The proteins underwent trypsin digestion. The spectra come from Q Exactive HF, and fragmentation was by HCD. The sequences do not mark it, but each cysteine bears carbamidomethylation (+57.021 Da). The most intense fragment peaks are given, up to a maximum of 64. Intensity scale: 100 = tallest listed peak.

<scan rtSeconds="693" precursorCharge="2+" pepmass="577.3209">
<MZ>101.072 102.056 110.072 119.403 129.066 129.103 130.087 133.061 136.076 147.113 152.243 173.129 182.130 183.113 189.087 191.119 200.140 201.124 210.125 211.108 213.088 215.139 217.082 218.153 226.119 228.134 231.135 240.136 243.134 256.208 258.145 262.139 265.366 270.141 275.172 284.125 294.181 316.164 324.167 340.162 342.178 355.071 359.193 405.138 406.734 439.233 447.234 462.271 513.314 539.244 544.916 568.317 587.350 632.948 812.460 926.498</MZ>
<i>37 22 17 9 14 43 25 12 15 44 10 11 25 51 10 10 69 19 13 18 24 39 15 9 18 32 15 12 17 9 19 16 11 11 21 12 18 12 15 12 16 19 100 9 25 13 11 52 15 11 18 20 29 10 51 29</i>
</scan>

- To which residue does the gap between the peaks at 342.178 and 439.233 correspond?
  It works out to 97.055, which fits proline (P) (residue mass 97.053).

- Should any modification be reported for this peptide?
  No, nothing to report.

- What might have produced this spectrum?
  - QVNPQGGVVQK | 99%

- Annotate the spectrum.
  {"147.113": "y1", "275.172": "y2", "587.350": "y6", "294.181": "y6++", "812.460": "y8", "406.734": "y8++", "926.498": "y9", "228.134": "b2", "342.178": "b3", "439.233": "b4", "129.103": "y1-H2O", "130.087": "y1-NH3", "258.145": "y2-NH3", "210.125": "b2-H2O", "211.108": "b2-NH3", "324.167": "b3-H2O", "101.072": "a1", "200.140": "a2", "568.317": "p-H2O++", "340.162": "internal NPQ"}